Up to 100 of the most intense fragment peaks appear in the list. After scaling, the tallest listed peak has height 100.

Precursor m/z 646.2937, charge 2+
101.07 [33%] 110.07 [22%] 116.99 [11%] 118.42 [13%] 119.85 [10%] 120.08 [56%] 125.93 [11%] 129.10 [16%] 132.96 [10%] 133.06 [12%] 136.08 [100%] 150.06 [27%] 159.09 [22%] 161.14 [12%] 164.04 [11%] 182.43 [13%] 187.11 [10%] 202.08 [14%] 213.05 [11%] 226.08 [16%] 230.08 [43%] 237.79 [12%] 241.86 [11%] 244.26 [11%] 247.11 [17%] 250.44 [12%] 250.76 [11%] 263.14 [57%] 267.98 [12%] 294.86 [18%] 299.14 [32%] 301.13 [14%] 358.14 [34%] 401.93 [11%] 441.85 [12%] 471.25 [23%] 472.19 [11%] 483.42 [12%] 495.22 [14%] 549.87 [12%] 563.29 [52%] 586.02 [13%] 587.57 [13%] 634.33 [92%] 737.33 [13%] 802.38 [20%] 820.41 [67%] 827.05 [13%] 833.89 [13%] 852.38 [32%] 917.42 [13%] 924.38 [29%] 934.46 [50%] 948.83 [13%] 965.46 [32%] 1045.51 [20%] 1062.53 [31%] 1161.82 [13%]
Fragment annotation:
634.33	y(6)
820.41	y(7)
263.14	y(2)
120.08	Imm-F
563.29	y(5)
934.46	y(8)
230.08	b(2)
358.14	b(3)
101.07	Imm-Q
1062.53	y(9)
471.25	int WAGR
159.09	Imm-W
1045.51	y(9)-NH3
301.13	int NW
202.08	a(2)
917.42	y(8)-NH3
472.19	b(4)
213.05	b(2)-NH3
Potential peptides: {"NDQNWAGRSPF": 0.99}
Mods: none | Formula: C56H78N18O18 | Intensity explained: 48% | Backbone bonds with an ion: 6 of 10 | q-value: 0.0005 | Organism: Homo sapiens | Neutral mass: 1290.573 Da

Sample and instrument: In terms of species, the sample is from Homo sapiens. Sample details: material: peripheral blood mononuclear cells; clinical group: acute myeloid leukemia; extract: HLA-bound peptides (immunoprecipitation). Protease digestion: not performed. Peptides were fragmented with HCD.